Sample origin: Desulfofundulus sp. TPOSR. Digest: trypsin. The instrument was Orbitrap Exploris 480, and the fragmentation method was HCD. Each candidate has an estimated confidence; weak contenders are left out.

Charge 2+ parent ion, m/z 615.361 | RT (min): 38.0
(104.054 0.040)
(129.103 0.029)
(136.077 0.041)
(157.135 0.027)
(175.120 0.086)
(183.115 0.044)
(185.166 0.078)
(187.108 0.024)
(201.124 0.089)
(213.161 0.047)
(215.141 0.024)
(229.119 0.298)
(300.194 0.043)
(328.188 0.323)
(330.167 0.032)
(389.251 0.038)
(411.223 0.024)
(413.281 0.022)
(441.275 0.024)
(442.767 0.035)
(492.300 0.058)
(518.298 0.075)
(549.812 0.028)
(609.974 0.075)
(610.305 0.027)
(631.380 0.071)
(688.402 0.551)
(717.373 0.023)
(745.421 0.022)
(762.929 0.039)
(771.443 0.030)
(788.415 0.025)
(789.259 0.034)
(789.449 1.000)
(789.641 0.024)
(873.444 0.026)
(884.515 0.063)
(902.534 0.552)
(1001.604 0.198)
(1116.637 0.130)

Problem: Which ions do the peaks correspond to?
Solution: y1 = 175.120, int VL-CO = 185.166, a2 = 201.124, int VL = 213.161, int LT = 215.141, b2 = 229.119, a3 = 300.194, b3 = 328.188, y3 = 389.251, a4 = 413.281, b4 = 441.275, y8-H2O 2+ = 442.767, y9-H2O 2+ = 492.300, y4 = 518.298, y10-H2O 2+ = 549.812, y5 = 631.380, y6 = 688.402, y7-H2O = 771.443, y7 = 789.449, y8 = 902.534, y9 = 1001.604, y10 = 1116.637

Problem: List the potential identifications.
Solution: LDVLTGLETIR
Confidence in the match: 99%

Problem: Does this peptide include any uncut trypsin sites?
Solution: Missed sites: 0.